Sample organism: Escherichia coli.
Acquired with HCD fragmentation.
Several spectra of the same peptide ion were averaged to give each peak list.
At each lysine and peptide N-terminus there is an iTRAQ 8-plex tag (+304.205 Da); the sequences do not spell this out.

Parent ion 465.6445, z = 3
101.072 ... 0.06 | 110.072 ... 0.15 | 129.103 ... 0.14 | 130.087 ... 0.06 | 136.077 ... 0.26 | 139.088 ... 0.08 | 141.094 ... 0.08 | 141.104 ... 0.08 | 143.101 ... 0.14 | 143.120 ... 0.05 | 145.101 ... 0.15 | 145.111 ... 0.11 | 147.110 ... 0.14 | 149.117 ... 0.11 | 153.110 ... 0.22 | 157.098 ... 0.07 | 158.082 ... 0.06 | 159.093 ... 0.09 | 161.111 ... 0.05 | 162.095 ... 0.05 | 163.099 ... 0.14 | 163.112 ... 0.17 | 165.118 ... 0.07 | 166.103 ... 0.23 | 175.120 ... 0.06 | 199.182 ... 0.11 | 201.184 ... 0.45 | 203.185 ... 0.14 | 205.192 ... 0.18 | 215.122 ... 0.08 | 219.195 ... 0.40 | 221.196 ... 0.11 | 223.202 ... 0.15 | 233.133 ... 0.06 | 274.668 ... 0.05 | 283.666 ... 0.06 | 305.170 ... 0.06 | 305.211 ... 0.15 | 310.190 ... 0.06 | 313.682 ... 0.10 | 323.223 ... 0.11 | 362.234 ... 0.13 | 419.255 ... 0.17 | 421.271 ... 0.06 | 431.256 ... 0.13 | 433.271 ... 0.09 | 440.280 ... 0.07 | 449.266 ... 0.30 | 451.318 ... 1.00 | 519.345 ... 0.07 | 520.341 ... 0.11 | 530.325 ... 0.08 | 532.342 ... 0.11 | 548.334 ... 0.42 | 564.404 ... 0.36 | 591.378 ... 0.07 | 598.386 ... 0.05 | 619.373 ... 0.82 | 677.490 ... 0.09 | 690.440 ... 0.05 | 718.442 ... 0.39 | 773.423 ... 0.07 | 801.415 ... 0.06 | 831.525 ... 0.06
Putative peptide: GSVAVLIK
Conf.: 99%
Theoretical neutral mass: 1393.9118 Da | Intensity explained: 43% | Bonds covered: 7 of 7
Fragment ions: 305.211 (cleaved tag), 362.234 (b1), 421.271 (a2), 431.256 (b2-H2O), 449.266 (b2), 451.318 (y1), 520.341 (a3), 530.325 (b3-H2O), 548.334 (b3), 564.404 (y2), 591.378 (a4), 619.373 (b4), 677.490 (y3), 690.440 (a5), 718.442 (b5), 831.525 (b6)